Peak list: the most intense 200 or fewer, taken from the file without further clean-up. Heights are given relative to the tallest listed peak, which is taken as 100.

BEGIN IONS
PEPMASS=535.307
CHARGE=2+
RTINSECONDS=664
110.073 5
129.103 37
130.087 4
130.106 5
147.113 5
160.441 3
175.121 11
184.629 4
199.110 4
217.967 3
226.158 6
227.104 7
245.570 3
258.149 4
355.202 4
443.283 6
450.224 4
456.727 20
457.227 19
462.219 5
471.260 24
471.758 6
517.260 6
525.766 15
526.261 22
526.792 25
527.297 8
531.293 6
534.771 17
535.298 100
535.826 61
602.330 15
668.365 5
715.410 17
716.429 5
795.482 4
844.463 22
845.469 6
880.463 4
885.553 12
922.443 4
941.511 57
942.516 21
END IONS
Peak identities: 175.12 y1 +R, 531.29 y4 +ELN, 602.33 y5 +A, 715.41 y6 +L, 844.46 y7 +E, 941.51 y8 +P, 471.26 y8++, 226.16 b2 +KP, 355.20 b3 +E, 668.37 b6 +LAE, 526.79 prec-NH3++, 199.11 internal PE-CO, 227.10 internal PE, 471.76 y8++ M+1, 527.30 prec-NH3++ M+1, 845.47 y7 M+1, 942.52 y8 M+1
Potential peptides: {"KPELAELNR": "99%"}
PTMs: none
Chemical formula: C46H80N14O15
Calculated monoisotopic mass: 1068.5928 Da
Matched intensity: 39%
Bonds covered: 7 of 8
Protein's organism: Acididesulfobacillus acetoxydans
Stretches of unproven order: L7-N8

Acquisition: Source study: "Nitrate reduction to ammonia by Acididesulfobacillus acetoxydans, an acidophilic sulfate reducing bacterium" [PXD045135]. organism=Acididesulfobacillus acetoxydans. Experimental condition: strain: DSM 29876; material: cells; medium: anoxic basal medium with glycerol and yeast extract; time: mid-exponential phase; treatment: sulfate as electron acceptor (20 mM sulfate). Enzyme: trypsin. Instrument and fragmentation method: Orbitrap Exploris 480, HCD.